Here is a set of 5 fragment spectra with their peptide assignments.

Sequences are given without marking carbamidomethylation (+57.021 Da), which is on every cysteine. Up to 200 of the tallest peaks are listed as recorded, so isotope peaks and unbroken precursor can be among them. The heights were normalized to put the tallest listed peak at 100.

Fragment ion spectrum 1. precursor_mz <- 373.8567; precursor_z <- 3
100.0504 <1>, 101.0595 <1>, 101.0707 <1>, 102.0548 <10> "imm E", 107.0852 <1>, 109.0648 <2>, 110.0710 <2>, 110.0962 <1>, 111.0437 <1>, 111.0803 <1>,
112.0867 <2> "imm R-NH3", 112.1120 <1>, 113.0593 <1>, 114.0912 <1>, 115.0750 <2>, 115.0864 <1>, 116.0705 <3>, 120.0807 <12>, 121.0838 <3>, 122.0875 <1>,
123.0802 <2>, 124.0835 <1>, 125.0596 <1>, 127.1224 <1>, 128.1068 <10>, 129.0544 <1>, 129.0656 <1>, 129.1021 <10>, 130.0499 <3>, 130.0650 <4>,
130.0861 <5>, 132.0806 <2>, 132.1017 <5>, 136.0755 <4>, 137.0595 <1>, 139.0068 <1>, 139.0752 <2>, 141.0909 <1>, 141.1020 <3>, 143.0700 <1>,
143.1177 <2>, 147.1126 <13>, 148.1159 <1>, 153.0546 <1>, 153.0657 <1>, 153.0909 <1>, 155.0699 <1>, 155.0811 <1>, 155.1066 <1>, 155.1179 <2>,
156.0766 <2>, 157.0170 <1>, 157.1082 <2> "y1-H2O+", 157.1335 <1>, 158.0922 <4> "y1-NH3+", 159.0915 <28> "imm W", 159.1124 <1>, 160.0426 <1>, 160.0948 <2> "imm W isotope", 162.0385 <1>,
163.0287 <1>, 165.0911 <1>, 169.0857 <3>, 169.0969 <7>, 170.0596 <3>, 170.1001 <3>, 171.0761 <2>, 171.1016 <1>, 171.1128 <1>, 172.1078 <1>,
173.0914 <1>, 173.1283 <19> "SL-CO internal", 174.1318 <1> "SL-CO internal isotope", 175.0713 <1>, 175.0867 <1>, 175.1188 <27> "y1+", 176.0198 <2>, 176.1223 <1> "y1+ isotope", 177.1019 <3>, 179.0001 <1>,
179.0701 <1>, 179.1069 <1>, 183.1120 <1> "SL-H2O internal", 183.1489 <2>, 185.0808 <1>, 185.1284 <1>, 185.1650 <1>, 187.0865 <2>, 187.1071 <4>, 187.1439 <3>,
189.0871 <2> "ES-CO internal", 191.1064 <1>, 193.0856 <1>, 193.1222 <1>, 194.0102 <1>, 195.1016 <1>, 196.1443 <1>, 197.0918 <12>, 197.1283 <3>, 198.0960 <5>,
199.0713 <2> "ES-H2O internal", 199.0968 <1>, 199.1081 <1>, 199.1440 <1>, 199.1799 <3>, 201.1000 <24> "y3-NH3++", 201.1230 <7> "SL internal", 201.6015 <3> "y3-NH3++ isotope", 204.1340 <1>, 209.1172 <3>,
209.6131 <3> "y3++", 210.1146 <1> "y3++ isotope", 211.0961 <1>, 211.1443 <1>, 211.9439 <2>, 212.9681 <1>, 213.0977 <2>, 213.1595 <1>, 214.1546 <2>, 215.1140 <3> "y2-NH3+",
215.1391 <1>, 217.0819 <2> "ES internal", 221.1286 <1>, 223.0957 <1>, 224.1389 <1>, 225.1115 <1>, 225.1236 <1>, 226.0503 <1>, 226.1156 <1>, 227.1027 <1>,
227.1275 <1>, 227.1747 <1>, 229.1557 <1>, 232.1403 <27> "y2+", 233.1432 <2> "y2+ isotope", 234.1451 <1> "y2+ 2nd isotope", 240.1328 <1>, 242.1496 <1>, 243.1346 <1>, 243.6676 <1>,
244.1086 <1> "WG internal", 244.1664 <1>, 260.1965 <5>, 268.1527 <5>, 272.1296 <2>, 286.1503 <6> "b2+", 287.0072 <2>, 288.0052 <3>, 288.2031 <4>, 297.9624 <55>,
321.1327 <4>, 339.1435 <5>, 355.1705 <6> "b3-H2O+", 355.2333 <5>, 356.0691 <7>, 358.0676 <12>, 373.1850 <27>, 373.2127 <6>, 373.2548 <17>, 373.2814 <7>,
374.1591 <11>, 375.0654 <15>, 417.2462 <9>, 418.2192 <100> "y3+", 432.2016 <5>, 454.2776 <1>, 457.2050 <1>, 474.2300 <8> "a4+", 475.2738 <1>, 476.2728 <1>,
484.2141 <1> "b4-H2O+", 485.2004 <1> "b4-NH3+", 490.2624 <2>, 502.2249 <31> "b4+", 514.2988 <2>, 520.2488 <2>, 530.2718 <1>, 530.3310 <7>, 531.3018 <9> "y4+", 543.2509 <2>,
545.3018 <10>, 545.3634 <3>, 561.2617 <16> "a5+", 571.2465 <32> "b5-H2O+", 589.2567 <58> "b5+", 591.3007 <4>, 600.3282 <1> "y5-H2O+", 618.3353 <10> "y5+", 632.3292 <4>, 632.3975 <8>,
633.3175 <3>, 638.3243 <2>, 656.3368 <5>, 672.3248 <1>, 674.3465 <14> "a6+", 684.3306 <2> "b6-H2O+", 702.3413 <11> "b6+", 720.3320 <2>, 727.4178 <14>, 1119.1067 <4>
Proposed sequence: RESESLWGR, probability 99%
Precursor mass error: +1.2 ppm; Backbone bonds with an ion: 6 of 8; Observed mass: 1118.548 Da

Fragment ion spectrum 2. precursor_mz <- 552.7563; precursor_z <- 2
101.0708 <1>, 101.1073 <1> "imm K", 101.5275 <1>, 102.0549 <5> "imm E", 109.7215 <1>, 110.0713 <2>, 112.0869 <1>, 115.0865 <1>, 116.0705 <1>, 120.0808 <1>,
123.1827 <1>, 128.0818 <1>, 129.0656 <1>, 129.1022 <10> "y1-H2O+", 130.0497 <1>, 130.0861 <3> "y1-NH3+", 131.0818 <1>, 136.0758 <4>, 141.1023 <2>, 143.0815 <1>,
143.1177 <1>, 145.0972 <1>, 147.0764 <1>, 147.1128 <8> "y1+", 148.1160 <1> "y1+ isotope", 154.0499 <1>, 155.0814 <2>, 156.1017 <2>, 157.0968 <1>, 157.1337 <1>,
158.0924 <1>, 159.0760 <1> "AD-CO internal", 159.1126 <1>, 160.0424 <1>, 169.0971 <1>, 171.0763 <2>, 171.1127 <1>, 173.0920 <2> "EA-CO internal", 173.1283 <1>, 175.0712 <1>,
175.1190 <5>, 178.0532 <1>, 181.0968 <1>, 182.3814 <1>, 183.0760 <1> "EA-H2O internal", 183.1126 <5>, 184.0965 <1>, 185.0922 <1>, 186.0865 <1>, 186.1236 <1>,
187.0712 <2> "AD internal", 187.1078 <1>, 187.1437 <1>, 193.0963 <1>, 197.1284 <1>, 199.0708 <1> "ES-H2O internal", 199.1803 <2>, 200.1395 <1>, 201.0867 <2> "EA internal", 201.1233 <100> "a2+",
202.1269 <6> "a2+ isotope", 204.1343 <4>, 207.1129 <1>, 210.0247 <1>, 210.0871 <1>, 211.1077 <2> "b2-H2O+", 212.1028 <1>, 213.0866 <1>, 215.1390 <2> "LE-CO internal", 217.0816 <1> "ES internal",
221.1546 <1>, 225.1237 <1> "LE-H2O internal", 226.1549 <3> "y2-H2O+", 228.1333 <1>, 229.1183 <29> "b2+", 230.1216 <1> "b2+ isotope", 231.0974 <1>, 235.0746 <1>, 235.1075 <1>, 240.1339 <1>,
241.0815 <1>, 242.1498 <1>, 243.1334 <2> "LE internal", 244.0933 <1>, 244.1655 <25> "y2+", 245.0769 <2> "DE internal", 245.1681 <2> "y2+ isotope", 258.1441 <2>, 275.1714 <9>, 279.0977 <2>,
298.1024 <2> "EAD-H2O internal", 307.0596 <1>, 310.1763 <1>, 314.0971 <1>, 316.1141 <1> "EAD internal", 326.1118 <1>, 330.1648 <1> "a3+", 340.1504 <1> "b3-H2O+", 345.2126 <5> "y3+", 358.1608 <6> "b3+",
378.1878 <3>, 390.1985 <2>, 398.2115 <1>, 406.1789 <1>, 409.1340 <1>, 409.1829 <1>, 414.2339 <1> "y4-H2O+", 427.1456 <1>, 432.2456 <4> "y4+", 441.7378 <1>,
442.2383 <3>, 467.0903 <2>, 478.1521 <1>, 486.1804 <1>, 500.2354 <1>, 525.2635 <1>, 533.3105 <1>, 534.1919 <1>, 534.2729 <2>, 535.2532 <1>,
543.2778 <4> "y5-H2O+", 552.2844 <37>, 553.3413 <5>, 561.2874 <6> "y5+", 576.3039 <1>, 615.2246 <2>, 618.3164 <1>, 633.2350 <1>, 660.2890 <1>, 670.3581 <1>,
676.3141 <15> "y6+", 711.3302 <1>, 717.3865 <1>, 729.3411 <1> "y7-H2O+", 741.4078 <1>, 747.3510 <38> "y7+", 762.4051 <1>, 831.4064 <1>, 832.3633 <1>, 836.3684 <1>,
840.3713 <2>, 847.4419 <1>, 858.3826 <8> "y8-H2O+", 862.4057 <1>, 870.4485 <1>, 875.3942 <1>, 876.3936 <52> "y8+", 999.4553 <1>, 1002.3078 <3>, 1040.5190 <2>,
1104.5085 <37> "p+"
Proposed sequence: DLEADESTPK, probability 99%
Precursor mass error: -0.2 ppm; Backbone bonds with an ion: 8 of 9; Observed mass: 1103.498 Da

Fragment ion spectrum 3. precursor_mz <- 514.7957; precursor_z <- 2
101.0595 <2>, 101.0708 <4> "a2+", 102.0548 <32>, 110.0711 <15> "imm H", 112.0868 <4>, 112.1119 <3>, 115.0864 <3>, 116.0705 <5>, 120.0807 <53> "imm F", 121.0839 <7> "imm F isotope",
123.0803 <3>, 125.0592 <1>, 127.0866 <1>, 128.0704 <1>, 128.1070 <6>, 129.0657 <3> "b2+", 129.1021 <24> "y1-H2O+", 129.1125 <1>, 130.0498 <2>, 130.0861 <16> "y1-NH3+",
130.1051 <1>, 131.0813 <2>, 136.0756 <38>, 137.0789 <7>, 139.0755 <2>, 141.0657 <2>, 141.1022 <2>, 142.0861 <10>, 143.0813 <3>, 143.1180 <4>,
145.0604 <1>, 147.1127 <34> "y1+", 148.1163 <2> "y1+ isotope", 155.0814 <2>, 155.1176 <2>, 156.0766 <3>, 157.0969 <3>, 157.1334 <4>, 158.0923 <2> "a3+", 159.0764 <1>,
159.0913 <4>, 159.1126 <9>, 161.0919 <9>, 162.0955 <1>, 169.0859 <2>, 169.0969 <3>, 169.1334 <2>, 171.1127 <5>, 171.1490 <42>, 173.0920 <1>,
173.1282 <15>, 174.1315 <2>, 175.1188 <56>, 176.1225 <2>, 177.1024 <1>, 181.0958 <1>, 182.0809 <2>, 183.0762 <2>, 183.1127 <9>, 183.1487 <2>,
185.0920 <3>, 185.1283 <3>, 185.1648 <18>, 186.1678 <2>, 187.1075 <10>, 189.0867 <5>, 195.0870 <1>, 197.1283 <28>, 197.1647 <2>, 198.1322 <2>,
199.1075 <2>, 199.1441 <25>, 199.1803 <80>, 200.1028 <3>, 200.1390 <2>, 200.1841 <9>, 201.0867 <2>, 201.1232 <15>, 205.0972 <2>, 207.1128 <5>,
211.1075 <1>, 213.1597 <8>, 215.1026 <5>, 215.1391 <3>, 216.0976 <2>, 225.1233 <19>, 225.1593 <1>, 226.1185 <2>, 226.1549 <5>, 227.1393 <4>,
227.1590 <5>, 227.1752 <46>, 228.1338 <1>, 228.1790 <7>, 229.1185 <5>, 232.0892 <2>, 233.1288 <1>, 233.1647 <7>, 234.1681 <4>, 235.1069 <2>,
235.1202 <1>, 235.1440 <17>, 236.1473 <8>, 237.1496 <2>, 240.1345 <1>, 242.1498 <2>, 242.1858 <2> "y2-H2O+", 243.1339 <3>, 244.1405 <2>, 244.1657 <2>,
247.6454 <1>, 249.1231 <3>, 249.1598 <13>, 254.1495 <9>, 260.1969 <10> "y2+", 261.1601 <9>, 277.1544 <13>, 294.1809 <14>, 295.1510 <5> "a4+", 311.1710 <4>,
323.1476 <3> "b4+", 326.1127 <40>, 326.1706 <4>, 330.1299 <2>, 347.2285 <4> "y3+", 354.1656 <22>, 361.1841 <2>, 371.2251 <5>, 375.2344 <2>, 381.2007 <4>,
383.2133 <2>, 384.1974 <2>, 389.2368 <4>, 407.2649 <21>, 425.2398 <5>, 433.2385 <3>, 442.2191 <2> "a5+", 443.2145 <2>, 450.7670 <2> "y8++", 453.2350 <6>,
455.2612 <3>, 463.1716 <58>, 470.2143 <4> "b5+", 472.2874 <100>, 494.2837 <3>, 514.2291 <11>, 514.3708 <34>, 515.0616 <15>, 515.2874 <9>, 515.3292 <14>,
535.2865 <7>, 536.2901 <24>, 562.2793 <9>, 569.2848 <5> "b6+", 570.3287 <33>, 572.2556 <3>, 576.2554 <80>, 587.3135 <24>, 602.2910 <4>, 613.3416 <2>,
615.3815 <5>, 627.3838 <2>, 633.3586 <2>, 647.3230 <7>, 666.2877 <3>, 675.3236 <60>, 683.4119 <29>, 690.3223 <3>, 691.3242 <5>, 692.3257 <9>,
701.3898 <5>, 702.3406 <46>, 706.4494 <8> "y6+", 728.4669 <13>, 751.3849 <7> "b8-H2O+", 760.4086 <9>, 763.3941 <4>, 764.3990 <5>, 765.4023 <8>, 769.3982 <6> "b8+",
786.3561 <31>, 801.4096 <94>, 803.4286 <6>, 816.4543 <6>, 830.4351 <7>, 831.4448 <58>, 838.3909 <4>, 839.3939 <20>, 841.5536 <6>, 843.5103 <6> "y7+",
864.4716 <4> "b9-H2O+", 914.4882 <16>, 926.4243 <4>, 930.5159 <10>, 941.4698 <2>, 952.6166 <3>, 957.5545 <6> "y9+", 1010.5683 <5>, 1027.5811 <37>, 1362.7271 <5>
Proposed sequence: AGGHFVISIK, probability 90%
Precursor mass error: -4.5 ppm; Backbone bonds with an ion: 9 of 9; Observed mass: 1027.577 Da
Likely co-fragmented peptide: LLVDDPSLR (2+), giving y1+ 175.12, b2+ 227.18, y3+ 375.23, y4+ 472.29, y5+ 587.31, y6+ 702.34, y7+ 801.41, y8+ 914.49

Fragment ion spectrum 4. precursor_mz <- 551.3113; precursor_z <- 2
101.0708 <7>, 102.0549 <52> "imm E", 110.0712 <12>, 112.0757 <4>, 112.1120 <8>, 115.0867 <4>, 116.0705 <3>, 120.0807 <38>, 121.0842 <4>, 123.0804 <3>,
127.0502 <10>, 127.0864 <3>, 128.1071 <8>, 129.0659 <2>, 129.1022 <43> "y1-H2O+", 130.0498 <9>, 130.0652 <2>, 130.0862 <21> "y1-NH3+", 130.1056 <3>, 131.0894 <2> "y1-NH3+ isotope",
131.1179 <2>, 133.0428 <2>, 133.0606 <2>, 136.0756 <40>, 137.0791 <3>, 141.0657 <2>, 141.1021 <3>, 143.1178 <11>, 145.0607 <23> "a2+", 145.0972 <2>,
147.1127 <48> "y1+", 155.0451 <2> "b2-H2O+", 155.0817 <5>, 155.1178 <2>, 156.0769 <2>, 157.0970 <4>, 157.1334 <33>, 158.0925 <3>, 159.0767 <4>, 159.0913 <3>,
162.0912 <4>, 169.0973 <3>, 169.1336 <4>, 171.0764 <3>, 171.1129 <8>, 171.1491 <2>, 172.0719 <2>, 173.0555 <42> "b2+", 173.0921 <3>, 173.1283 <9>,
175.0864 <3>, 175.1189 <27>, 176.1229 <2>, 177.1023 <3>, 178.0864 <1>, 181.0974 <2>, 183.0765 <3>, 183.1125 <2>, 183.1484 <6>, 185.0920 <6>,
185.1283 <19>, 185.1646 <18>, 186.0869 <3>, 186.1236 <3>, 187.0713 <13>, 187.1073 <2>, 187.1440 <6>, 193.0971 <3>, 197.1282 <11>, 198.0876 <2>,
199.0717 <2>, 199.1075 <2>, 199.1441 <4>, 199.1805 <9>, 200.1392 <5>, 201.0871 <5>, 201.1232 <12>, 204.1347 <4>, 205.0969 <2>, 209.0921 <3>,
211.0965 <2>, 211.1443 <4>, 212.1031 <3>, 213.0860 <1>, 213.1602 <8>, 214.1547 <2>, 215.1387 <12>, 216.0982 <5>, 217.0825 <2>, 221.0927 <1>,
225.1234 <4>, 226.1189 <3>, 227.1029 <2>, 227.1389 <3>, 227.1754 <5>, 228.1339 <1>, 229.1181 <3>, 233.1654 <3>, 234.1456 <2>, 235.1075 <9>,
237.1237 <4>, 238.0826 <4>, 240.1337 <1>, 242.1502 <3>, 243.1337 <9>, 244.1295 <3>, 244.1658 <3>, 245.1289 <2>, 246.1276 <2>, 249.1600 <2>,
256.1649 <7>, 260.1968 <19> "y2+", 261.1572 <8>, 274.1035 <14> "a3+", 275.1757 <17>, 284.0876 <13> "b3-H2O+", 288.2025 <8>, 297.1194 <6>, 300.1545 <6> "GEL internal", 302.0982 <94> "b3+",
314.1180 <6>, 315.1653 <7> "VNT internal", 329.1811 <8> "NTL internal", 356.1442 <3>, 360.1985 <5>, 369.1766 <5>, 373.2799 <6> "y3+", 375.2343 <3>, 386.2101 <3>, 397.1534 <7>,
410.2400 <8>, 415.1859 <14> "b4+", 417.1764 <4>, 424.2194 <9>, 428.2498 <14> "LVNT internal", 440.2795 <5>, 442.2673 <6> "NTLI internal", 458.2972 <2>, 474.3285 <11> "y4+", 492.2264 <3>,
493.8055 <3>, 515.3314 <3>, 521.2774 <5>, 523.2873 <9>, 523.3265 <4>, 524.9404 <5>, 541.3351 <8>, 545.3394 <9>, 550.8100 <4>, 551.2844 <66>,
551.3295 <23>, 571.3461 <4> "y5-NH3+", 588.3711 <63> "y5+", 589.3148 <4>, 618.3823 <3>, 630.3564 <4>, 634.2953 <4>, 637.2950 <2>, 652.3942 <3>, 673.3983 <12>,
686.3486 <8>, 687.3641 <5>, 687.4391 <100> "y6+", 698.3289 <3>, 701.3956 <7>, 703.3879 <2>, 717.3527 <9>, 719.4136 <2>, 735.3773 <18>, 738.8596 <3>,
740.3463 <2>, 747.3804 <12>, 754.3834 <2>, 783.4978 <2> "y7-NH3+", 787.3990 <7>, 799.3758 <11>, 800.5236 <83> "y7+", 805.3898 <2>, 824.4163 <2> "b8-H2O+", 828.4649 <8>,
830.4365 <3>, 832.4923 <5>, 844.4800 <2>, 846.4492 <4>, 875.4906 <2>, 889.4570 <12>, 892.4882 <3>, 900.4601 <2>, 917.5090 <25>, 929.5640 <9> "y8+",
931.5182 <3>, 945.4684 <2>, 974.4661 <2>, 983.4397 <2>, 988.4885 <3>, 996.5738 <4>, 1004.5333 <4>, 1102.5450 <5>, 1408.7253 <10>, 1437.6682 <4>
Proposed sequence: DGELVNTLIK, probability 99%
Precursor mass error: +0.3 ppm; Backbone bonds with an ion: 8 of 9; Observed mass: 1100.608 Da

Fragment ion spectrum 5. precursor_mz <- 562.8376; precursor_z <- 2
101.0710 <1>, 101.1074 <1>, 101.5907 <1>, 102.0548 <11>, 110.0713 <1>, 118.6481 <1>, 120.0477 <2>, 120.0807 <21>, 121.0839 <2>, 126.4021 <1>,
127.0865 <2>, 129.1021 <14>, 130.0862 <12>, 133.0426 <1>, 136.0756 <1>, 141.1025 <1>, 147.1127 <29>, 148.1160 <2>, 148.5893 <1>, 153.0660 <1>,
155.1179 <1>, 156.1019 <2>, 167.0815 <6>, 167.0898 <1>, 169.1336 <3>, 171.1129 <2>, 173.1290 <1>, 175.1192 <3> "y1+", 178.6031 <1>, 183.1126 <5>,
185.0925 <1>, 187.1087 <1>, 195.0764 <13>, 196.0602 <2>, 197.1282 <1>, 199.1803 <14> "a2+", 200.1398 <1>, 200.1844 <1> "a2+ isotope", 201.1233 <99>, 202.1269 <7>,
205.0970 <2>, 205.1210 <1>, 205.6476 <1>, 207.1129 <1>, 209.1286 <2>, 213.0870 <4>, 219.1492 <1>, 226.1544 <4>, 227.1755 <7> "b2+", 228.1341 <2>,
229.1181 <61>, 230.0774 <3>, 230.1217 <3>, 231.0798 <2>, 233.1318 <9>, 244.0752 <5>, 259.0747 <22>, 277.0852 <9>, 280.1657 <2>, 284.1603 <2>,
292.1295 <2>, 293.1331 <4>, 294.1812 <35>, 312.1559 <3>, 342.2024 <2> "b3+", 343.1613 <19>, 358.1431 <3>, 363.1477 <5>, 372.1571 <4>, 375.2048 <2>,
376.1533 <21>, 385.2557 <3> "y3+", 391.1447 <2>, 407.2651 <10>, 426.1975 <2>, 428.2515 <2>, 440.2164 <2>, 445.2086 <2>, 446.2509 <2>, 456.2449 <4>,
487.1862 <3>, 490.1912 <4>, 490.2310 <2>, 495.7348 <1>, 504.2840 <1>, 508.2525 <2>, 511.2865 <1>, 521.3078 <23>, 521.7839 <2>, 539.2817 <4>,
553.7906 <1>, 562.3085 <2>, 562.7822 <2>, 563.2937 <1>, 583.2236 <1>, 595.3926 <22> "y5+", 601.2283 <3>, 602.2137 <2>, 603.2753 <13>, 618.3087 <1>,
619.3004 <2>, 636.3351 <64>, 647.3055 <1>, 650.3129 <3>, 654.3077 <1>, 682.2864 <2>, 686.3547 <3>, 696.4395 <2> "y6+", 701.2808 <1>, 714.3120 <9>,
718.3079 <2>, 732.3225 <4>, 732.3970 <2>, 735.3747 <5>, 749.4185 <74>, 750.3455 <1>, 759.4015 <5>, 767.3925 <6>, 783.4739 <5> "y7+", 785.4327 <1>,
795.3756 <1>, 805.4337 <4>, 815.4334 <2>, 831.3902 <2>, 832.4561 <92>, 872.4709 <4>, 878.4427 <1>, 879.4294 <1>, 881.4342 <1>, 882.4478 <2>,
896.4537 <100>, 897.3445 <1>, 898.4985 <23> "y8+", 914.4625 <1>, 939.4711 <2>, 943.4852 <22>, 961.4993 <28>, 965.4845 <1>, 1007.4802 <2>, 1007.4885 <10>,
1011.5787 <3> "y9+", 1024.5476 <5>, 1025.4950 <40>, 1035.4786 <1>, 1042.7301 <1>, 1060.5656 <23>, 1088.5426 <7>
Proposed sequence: LLDSTPIPLR, probability 90%
Precursor mass error: +0.5 ppm; Backbone bonds with an ion: 7 of 9; Observed mass: 1123.661 Da

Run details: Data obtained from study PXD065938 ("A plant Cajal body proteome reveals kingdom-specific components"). Sample origin: Nicotiana benthamiana. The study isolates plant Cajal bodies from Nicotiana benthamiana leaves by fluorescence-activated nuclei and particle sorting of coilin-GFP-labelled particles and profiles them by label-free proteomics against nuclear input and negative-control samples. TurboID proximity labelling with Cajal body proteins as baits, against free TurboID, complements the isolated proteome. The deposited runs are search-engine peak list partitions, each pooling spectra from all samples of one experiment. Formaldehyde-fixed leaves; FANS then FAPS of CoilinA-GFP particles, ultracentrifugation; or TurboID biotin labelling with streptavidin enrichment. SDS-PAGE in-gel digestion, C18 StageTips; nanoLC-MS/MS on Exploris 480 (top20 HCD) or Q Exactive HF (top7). The peptides come from proteins digested with trypsin. Where isotope peaks gave a fragment's charge, it was converted to its singly charged m/z.